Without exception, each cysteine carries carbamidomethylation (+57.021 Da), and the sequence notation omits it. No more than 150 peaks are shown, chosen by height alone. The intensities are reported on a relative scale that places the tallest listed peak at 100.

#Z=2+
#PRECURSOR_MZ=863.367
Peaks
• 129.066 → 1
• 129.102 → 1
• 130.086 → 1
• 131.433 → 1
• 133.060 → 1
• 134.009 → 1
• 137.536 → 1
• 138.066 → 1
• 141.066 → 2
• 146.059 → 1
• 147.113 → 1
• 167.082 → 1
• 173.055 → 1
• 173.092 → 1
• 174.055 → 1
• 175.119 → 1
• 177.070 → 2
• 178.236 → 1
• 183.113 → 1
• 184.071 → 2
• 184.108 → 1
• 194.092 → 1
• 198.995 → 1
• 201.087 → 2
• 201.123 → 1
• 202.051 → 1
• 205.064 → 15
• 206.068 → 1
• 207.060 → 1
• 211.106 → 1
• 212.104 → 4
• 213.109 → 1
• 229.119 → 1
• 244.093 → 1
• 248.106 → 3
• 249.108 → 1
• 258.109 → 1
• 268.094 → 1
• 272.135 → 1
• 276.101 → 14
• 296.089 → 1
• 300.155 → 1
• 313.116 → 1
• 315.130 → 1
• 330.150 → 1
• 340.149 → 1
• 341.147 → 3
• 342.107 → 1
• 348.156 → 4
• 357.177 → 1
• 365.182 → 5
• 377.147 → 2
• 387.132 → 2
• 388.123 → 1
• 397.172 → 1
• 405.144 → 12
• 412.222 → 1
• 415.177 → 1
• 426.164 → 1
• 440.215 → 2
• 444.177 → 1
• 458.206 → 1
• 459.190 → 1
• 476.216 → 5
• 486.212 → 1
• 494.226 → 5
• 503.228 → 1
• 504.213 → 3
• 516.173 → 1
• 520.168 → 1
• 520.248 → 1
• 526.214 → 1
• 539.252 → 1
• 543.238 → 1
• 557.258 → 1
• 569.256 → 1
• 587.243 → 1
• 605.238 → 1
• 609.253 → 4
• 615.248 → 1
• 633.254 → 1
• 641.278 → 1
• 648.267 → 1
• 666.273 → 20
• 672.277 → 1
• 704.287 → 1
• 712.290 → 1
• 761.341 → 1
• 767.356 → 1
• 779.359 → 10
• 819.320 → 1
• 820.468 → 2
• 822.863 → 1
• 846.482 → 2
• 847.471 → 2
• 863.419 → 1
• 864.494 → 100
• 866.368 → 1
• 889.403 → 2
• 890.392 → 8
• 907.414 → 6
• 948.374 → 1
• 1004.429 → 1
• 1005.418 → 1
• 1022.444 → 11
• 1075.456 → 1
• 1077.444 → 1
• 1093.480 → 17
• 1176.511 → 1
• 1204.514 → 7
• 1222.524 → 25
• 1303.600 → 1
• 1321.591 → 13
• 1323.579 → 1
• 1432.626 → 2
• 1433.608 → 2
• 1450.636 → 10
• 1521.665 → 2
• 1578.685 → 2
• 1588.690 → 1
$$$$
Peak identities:
* 147.113 = y1
* 365.182 = y2
* 494.226 = y3
* 609.253 = y4
* 666.273 = y5
* 779.359 = y6
* 907.414 = y7
* 1022.444 = y8
* 1093.480 = y9
* 1222.524 = y10
* 1321.591 = y11
* 1450.636 = y12
* 1521.665 = y13
* 761.341 = y13++
* 1578.685 = y14
* 205.064 = b2
* 276.101 = b3
* 405.144 = b4
* 504.213 = b5
* 633.254 = b6
* 704.287 = b7
* 819.320 = b8
* 129.102 = y1-H2O
* 130.086 = y1-NH3
* 348.156 = y2-NH3
* 476.216 = y3-H2O
* 648.267 = y5-H2O
* 889.403 = y7-H2O
* 890.392 = y7-NH3
* 1004.429 = y8-H2O
* 1005.418 = y8-NH3
* 1204.514 = y10-H2O
* 1432.626 = y12-H2O
* 1433.608 = y12-NH3
* 141.066 = b2-CH4SO
* 212.104 = b3-CH4SO
* 341.147 = b4-CH4SO
* 387.132 = b4-H2O
* 440.215 = b5-CH4SO
* 569.256 = b6-CH4SO
* 615.248 = b6-H2O
* 177.070 = a2
* 248.106 = a3
* 377.147 = a4
* 129.066 = GA internal
* 173.055 = GD internal
* 173.092 = AE-CO internal
* 201.087 = AE internal
* 201.123 = EV-CO internal
* 211.106 = EV-H2O internal
* 229.119 = EV internal
* 244.093 = DQ internal
* 258.109 = GAE internal
* 300.155 = AEV internal
* 315.130 = ADQ internal
* 357.177 = DQL internal
* 520.168 = GDEW(diox) internal
* 206.068 = b2 isotope
* 213.109 = b3-CH4SO isotope
* 249.108 = a3 isotope
Potential peptides:
1. M(ox)GAEVEADQLGDEW(diox)K	probable
Modified residues: oxidation on M1 and dioxidation on W14; Chemical formula: C71H108N18O30S; Share of listed intensity explained: 64%

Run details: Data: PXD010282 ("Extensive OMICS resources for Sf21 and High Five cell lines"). The study covers Spodoptera frugiperda and Trichoplusia ni. Experimental condition: strain: High Five; material: cells; extract: tryptic peptides, high pH reversed-phase prefractionated; method: MaxQuant Andromeda peak list, HCD FTMS. Proteolysis: trypsin. Fragment m/z values are singly charged equivalents where a charge could be assigned, and as recorded otherwise.